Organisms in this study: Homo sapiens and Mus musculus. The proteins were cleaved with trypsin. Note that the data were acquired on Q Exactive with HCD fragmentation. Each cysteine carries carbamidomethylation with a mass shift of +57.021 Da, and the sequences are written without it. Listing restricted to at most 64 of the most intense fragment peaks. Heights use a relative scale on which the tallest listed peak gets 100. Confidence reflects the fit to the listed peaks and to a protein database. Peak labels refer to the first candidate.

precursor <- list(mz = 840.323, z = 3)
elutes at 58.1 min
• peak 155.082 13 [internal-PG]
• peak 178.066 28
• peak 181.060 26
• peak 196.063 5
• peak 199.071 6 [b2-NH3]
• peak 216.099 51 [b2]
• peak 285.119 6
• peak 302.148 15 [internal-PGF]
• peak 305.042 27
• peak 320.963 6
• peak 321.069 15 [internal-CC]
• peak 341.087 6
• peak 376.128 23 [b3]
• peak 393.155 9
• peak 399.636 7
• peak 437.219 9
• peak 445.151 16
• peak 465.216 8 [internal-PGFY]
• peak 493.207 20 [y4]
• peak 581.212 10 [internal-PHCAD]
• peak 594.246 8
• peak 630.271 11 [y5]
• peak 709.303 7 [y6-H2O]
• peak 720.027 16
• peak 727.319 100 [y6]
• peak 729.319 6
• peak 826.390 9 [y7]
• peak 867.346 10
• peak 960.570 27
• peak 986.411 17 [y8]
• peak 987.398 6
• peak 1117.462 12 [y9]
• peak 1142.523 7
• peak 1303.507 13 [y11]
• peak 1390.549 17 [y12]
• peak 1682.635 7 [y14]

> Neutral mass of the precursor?
(m/z − 1.00728) × 3 = 2517.947 Da.

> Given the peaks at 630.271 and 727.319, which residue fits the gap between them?
The separation is 97.048, consistent with proline (P) at residue mass 97.053.

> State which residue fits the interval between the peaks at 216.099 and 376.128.
Peak-to-peak difference 160.029; matches cysteine (C) with carbamidomethylation, residue mass 160.031.

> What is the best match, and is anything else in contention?
SQCCPGFYESGEMCVPHCADK
Match confidence: high

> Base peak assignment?
Ion y6 is the peak at m/z 727.319: the last 6 residues (PHCADK), charge 1+.

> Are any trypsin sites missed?
Missed cleavages: none.